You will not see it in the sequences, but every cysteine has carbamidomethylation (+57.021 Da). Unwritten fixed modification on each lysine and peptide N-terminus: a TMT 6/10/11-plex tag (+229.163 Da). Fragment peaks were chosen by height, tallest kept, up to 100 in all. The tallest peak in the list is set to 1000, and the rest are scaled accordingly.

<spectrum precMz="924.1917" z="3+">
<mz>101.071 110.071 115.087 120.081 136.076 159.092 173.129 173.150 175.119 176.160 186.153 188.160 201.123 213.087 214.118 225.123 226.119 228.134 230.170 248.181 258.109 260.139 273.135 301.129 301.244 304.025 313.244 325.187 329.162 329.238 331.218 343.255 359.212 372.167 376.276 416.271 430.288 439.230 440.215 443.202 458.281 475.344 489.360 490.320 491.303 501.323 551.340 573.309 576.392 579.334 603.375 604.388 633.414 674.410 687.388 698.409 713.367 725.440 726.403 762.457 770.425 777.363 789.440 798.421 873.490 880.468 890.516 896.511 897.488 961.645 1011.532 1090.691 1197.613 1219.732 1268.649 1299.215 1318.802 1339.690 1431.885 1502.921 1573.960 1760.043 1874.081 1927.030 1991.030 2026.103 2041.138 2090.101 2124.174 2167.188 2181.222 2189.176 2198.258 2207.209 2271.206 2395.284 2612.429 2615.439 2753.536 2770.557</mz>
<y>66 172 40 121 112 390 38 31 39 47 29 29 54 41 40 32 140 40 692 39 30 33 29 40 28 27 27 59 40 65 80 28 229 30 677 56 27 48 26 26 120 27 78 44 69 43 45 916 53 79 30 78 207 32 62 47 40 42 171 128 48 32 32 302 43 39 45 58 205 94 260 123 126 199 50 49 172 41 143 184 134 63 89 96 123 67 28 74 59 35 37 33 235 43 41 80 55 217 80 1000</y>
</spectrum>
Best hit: EVDPQVNWAALVEEKLDK 99%
Precursor error: +0.4 ppm
Share of listed intensity explained: 69%
Cleavages seen: 16 of 17
Protein: Periplakin (PPL, O60437)
Taxon: Homo sapiens
Order not fixed by the main ion series: P4-Q5
Fragment matches: 101.07 = Imm-Q; 159.09 = Imm-W; 213.09 = internal DP; 214.12 = internal VN; 226.12 = internal PQ; 228.13 = internal QV; 230.17 = cleaved tag; 273.14 = internal NW-CO; 301.13 = internal NW; 325.19 = internal PQV; 329.16 = internal WAA; 331.22 = a1; 359.21 = b1; 372.17 = internal NWA; 376.28 = y1; 430.29 = a2; 439.23 = internal PQVN; 440.22 = internal VDPQ; 443.20 = internal NWAA; 458.28 = b2; 491.30 = y2; 573.31 = b3; 604.39 = y3; 770.43 = a5; 798.42 = b5; 880.47 = b6-NH3; 897.49 = b6; 961.65 = y4; 1011.53 = b7; 1090.69 = y5; 1197.61 = b8; 1219.73 = y6; 1268.65 = b9; 1318.80 = y7; 1339.69 = b10; 1431.89 = y8; 1502.92 = y9; 1573.96 = y10; 1760.04 = y11; 1874.08 = y12; 2167.19 = b15; 2181.22 = y15-NH3; 2198.26 = y15; 2395.28 = b17; 2770.56 = p

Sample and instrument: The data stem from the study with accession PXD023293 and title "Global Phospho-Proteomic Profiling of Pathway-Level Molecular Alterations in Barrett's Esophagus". This one is from Homo sapiens. Conditions of this sample: material: esophageal biopsy; multiplexed: Barrett's esophagus, paired adjacent normal and non-Barrett's control biopsies. Proteins were proteolysed with trypsin. The measurements were made on Q Exactive HF-X. The software merged each recognised isotope cluster into one peak at charge 1.